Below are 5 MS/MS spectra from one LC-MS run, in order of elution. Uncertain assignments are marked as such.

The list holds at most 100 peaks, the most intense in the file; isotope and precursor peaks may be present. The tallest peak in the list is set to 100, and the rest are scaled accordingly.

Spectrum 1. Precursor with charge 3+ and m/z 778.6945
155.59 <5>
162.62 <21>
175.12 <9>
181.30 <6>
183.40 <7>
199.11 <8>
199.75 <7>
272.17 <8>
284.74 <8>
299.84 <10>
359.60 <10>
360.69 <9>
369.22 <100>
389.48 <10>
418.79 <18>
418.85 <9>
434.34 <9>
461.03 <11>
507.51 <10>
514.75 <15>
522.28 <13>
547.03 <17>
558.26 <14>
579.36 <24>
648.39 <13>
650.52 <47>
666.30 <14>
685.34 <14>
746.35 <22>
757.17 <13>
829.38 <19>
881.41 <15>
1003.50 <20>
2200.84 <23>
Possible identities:
- LRHDYVEDSSESGLS[+79.9663]PLPPR, confident, 99%
Elemental formula: C97H153N28O37P
Error: -3.1 ppm
Matched intensity: 51%
Measured neutral mass: 2333.062 Da
Peaks accounted for: 175.12 y(1), 272.17 y(2), 369.22 y(3), 579.36 y(5), 746.35 y(6), 1003.50 y(9), 522.28 b(4), 685.34 b(5), 514.75 b(8)^2, 558.26 b(9)^2, 666.30 b(11)^2, 648.39 y(6)-H3PO4, 829.38 b(15)-H3PO4^2

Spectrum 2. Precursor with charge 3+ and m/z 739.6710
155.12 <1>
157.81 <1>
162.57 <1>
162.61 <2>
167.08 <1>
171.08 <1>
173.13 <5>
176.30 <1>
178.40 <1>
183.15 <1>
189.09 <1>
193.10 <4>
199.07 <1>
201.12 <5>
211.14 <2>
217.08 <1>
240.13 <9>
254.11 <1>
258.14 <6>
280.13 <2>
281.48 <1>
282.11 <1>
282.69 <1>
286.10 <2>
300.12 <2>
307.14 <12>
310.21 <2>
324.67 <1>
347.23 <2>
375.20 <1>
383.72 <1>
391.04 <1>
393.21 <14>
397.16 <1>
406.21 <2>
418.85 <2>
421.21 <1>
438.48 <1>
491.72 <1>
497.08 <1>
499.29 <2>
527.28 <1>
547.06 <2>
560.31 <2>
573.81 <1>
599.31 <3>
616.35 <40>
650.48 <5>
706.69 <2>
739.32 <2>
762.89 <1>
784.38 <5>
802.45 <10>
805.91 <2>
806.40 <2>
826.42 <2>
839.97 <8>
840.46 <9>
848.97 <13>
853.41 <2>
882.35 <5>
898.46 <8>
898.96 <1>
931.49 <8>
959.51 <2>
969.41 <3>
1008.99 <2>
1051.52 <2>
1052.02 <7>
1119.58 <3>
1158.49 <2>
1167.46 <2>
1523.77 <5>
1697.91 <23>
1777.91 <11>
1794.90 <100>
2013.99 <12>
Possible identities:
- S[+79.9663]SEKIDAASESTESVPLVC[+57.0215]K, possible, 60%
- SS[+79.9663]EKIDAASESTESVPLVC[+57.0215]K, unlikely, 35%
Measured neutral mass: 2215.991 Da
Peaks accounted for (best match): 307.14 y(2), 406.21 y(3), 616.35 y(5), 802.45 y(7), 931.49 y(8), 1119.58 y(10), 853.41 y(16)^2, 882.35 b(8), 969.41 b(9), 393.21 y(7)-NH3^2, 286.10 b(3)-H3PO4, 527.28 b(5)-H3PO4, 397.16 b(7)-H2O^2, 784.38 b(8)-H3PO4, 1167.46 b(11)-H2O, 310.21 internal VPL

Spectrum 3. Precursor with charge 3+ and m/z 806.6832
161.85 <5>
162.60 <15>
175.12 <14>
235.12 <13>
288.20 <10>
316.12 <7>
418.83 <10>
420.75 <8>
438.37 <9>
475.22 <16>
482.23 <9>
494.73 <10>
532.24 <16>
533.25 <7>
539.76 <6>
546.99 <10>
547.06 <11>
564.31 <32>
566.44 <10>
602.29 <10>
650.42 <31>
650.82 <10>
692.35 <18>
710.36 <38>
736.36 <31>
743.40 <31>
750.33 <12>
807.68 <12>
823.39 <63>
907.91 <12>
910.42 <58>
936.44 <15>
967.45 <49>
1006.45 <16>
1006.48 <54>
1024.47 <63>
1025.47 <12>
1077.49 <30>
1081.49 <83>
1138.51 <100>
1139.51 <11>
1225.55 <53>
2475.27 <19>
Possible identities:
- HPFLSQS[+79.9663]STGASGGGGSSGDEFIR, possible, 40%
- HPFLSQSS[+79.9663]TGASGGGGSSGDEFIR, unlikely, 30%
- HPFLSQSST[+79.9663]GASGGGGSSGDEFIR, unlikely, 20%
Measured neutral mass: 2417.028 Da
Peaks accounted for (best match): 175.12 y(1), 288.20 y(2), 564.31 y(4), 736.36 y(6), 823.39 y(7), 910.42 y(8), 967.45 y(9), 1024.47 y(10), 1081.49 y(11), 1138.51 y(12), 1225.55 y(13), 235.12 b(2), 710.36 b(6), 475.22 y(9)-H2O^2, 1006.45 y(10)-H2O, 532.24 y(11)-H2O^2, 692.35 b(6)-H2O, 1025.47 y(10) isotope, 1139.51 y(12) isotope

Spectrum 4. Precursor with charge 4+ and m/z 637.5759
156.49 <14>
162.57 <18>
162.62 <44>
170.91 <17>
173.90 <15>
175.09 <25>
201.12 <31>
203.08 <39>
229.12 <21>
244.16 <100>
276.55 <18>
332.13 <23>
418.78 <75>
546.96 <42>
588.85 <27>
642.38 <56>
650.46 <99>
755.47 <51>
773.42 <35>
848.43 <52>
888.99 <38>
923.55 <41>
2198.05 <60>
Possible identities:
- MAEVELKDVAGKDAS[+79.9663]PAISPLTPK, probable, 90%
Elemental formula: C108H184N27O39PS
Error: +1.6 ppm
Matched intensity: 40%
Measured neutral mass: 2546.274 Da
Peaks accounted for: 244.16 y(2), 642.38 y(6), 755.47 y(7), 923.55 y(9), 203.08 b(2), 332.13 b(3), 888.99 y(18)-H3PO4^2, 175.09 a(2)

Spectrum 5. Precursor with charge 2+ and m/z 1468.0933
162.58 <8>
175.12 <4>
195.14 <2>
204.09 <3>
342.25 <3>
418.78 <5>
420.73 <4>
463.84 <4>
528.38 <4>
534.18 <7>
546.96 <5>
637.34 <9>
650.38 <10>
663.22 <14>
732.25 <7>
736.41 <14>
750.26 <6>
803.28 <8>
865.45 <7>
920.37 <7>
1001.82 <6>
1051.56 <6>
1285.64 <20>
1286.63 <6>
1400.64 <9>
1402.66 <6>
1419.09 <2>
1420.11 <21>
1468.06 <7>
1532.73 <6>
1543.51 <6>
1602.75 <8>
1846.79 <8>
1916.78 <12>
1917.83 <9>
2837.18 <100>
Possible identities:
- [+42.0106]-S[+79.9663]GSYDESAVADEAMDSFWEVGNYKR, possible, 55%
- [+42.0106]-SGS[+79.9663]YDESAVADEAMDSFWEVGNYKR, unlikely, 35%
- [+42.0106]-SGSYDES[+79.9663]AVADEAMDSFWEVGNYKR, unlikely, 5%
Measured neutral mass: 2934.172 Da
Peaks accounted for (best match): 175.12 y(1), 637.34 y(5), 736.41 y(6), 865.45 y(7), 1285.64 y(10), 1400.64 y(11), 1602.75 y(13), 1846.79 y(15), 1917.83 y(16), 534.18 b(5)-H3PO4, 663.22 b(6)-H3PO4, 750.26 b(7)-H3PO4, 920.37 b(9)-H3PO4, 1419.09 prec-H3PO4^2, 1286.63 y(10) isotope

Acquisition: The origin of the sample is Carassius carassius. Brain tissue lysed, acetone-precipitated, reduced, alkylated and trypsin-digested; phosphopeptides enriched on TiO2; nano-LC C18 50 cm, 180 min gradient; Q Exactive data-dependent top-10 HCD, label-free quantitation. Conditions of this sample: material: brain; extract: phosphopeptides (TiO2 enrichment). For digestion, trypsin was used. Analysis was carried out on Q Exactive.